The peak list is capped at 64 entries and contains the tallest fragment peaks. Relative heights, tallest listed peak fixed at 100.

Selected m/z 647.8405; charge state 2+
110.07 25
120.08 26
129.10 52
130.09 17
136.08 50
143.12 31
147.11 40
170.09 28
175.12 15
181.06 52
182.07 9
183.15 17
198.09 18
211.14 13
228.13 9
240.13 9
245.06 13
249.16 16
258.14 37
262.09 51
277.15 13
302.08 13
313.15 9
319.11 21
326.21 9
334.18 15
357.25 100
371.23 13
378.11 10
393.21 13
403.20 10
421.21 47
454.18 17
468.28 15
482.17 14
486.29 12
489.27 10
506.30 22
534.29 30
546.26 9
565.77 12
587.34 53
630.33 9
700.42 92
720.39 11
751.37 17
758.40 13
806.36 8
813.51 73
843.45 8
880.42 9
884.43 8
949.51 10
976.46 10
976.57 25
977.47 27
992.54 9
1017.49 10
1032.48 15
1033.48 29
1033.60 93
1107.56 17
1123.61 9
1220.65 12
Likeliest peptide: NM(ox)GYIITEPIK [near certain]
PTMs: oxidation on M2; Precursor error: +2.0 ppm; Share of listed intensity explained: 56%; Backbone bonds with an ion: 8 of 10; Observed mass: 1293.666 Da
What each peak is: y(3) = 357.25; y(9) = 1033.60; y(6) = 700.42; y(7) = 813.51; y(5) = 587.34; y(1)-H2O = 129.10; b(2) = 262.09; imm Y = 136.08; y(1) = 147.11; y(8) = 976.57; b(3) = 319.11; b(2)-CH4SO = 198.09; y(1)-NH3 = 130.09; a(4) = 454.18; internal PI-CO = 183.15; internal YI-CO = 249.16; internal GYI = 334.18; y(4)-H2O = 468.28; b(4) = 482.17; b(2)-NH3 = 245.06; internal PI = 211.14; internal YI = 277.15; b(3)-NH3 = 302.08; y(4) = 486.29

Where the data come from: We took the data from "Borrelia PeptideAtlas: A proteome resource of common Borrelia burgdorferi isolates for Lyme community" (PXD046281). Sample organism: Borreliella burgdorferi. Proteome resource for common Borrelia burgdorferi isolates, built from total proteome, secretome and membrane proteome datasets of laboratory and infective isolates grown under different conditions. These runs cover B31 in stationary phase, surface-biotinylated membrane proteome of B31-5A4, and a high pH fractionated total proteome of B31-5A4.